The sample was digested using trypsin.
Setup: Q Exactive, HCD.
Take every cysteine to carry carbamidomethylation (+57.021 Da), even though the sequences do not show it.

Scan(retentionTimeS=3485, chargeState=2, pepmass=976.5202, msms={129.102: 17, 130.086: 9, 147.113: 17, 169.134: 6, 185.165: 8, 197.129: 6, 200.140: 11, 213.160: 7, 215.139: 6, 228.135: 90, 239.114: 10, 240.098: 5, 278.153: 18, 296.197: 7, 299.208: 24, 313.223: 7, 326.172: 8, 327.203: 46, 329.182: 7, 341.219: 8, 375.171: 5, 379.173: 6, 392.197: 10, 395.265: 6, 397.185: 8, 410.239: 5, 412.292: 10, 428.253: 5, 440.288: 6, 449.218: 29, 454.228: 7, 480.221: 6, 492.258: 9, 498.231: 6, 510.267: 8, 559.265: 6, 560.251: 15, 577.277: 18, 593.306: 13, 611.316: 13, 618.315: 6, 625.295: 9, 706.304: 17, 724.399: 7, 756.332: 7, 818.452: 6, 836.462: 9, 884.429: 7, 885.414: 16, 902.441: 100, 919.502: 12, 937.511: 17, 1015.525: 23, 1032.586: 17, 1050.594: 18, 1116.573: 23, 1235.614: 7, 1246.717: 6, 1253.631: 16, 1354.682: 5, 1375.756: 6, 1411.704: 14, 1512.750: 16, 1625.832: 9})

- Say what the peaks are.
  y8 at 902.441, b3 at 228.135, b4 at 327.203, y4 at 449.218, a4 at 299.208, y9 at 1015.525, y10 at 1116.573, b11 at 1050.594, y5 at 577.277, y2 at 278.153, y1-H2O at 129.102, y1 at 147.113, b11-H2O at 1032.586, b10 at 937.511, y14 at 1512.750, y8-NH3 at 885.414, y11 at 1253.631, y5-NH3 at 560.251, y13 at 1411.704, y17++ at 919.502, a3 at 200.140, a5 at 412.292, internal-TH at 239.114, y3 at 392.197, y1-NH3 at 130.086, b9 at 836.462, internal-PVEQGN at 625.295, y15 at 1625.832, internal-TGTH at 397.185, internal-PVE at 326.172, internal-IV-CO at 185.165, internal-IV at 213.160, internal-PVEQ at 454.228, y8-H2O at 884.429, y11-H2O at 1235.614, b14 at 1375.756, b9-H2O at 818.452, internal-PV at 197.129, b13 at 1246.717, b5 at 440.288, internal-LT at 215.139, y11-H2O++ at 618.315, internal-PV-CO at 169.134, y12 at 1354.682, y3-NH3 at 375.171

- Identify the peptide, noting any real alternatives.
  1. GGIVLTGTHTLPVEQGNMK	99%

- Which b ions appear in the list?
  b3, b4, b5, b9, b10, b11, b13 and b14.